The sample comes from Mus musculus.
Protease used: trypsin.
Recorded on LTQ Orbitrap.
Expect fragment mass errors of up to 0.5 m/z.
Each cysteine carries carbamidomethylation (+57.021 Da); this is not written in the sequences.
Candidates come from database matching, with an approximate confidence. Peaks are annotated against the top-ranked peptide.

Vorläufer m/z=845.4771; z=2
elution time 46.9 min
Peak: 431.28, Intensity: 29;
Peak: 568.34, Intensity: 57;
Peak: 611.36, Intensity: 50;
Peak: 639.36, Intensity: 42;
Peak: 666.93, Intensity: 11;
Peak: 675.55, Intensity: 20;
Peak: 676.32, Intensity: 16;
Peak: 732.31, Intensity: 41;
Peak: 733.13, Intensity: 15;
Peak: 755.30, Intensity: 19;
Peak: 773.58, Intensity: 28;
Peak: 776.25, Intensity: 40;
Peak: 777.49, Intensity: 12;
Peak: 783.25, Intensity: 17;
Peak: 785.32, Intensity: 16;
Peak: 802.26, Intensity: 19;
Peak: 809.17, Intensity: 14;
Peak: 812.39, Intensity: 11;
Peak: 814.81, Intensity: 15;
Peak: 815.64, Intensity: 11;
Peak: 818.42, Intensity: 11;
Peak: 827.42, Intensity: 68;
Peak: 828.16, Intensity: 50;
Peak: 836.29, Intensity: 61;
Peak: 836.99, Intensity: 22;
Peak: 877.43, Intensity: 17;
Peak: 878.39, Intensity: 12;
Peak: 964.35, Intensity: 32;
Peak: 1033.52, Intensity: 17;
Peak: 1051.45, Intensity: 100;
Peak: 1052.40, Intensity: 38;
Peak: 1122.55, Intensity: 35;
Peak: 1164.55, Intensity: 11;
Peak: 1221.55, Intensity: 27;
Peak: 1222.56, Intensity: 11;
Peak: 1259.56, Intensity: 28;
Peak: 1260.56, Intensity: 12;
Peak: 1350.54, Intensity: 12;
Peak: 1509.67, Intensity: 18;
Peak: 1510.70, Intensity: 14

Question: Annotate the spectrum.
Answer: 431.28 -> y3; 568.34 -> y4; 776.25 -> y6; 877.43 -> y7; 964.35 -> y8; 1051.45 -> y9; 1164.55 -> y10; 1221.55 -> y11; 1350.54 -> y12; 732.31 -> y13++; 1122.55 -> b11; 1259.56 -> b12; 1509.67 -> b14; 755.30 -> b14++; 666.93 -> y12-H2O++; 1033.52 -> b10-H2O; 611.36 -> y11++ or a6; 639.36 -> b6 or y5; 836.29 -> precursor-H2O++; 878.39 -> y7 isotope; 1052.40 -> y9 isotope; 1222.56 -> y11 isotope; 1260.56 -> b12 isotope; 1510.70 -> b14 isotope

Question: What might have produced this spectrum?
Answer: LLLEGISSTHAHHLR[Label:13C(6)] (high, 99%)